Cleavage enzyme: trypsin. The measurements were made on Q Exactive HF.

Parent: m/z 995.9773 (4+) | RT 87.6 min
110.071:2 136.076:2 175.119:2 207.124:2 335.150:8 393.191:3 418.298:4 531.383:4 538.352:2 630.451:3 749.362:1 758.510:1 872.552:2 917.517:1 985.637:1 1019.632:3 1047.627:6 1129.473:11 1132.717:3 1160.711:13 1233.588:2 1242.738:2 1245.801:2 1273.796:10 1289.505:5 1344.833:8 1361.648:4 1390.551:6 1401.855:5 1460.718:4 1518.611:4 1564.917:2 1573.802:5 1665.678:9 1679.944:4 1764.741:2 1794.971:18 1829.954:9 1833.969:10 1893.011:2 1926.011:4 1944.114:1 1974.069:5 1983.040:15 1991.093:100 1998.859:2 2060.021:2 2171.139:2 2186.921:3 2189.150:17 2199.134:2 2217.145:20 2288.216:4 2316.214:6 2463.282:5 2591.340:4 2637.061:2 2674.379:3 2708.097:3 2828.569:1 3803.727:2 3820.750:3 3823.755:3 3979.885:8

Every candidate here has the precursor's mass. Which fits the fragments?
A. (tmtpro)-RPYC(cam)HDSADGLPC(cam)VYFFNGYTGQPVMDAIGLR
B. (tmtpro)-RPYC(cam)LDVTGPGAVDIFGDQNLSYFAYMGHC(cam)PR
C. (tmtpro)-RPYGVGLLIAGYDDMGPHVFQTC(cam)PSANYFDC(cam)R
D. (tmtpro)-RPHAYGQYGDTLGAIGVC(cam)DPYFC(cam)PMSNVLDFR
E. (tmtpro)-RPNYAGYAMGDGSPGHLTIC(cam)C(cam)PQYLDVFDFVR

(tmtpro)-RPYGVGLLIAGYDDMGPHVFQTC(cam)PSANYFDC(cam)R, option C. The number of matched b and y ions is 1 for A, 1 for B, 26 for C, 1 for D and 1 for E.

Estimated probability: 0.99
Matched peaks: 110.071 = imm. H | 136.076 = imm. Y | 175.119 = y1 | 335.150 = y2 | 917.517 = b6-NH3 | 1019.632 = a7 | 1047.627 = b7 | 1129.473 = y9 | 1132.717 = a8 | 1160.711 = b8 | 1245.801 = a9 | 1273.796 = b9 | 1289.505 = y10 | 1344.833 = b10 | 1390.551 = y11 | 1401.855 = b11 | 1518.611 = y12 | 1564.917 = b12 | 1665.678 = y13 | 1679.944 = b13 | 1764.741 = y14 | 1794.971 = b14 | 1926.011 = b15 | 1983.040 = b16 | 1998.859 = y16 | 2186.921 = y18 | 2189.150 = a18 | 2199.134 = b18-H2O | 2217.145 = b18 | 2288.216 = a19 | 2316.214 = b19 | 2463.282 = b20 | 2591.340 = b21 | 2637.061 = y22 | 2674.379 = b22-H2O | 2708.097 = y23